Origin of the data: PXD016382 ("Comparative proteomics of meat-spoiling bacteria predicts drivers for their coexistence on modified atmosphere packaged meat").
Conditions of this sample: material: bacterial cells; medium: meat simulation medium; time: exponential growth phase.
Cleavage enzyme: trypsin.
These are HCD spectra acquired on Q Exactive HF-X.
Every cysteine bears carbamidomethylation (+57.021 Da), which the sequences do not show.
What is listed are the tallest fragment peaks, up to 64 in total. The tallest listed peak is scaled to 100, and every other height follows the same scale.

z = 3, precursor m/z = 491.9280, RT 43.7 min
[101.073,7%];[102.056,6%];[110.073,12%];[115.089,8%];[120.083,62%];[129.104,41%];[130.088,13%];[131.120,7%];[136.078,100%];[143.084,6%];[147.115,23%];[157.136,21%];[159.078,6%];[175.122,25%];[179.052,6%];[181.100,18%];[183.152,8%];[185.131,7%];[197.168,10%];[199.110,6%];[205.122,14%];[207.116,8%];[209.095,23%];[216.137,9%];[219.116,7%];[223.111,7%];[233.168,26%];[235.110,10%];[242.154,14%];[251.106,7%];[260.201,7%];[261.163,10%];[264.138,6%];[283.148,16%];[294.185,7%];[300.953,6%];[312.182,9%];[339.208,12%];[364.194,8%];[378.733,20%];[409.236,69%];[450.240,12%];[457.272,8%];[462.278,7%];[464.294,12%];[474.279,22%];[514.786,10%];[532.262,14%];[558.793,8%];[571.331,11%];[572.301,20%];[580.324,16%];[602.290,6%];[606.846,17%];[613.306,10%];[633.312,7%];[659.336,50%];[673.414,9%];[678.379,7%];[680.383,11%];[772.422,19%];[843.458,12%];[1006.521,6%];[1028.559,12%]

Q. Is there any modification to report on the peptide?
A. No, there is none to report.

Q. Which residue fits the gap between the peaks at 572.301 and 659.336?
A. Difference 87.035, in line with serine (S) (residue mass 87.032).

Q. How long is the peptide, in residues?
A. The peptide has 12 residues.

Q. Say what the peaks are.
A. 175.12 is y1+ +R, 312.18 is y2+ +H, 409.24 is y3+ +P, 205.12 is y3++, 572.30 is y4+ +Y, 659.34 is y5+ +S, 772.42 is y6+ +L, 843.46 is y7+ +A, 1006.52 is y8+ +Y, 558.79 is y9-H2O++, 209.10 is b2-H2O+, 450.24 is b4-H2O+, 613.31 is b5-H2O+, 102.06 is a1+, 199.11 is a2+, 157.14 is AL-CO internal, 185.13 is AL internal, 207.12 is YA-CO internal, 223.11 is SY-CO internal, 235.11 is YA internal, 242.15 is IQ internal, 251.11 is SY internal, 339.21 is PIQ internal, 364.19 is LSY internal, 101.07 is imm(Q), 110.07 is imm(H), 136.08 is imm(Y)

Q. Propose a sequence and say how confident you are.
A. EPIQYALSYPHR (firm)

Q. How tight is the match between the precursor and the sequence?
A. Calculated m/z 491.9210 implies an error of +14.2 ppm.

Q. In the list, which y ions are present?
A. y1, y2, y3, y4, y5, y6, y7 and y8.

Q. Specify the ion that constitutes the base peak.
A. mz=136.078; ion=imm(Y); description=the immonium ion of tyrosine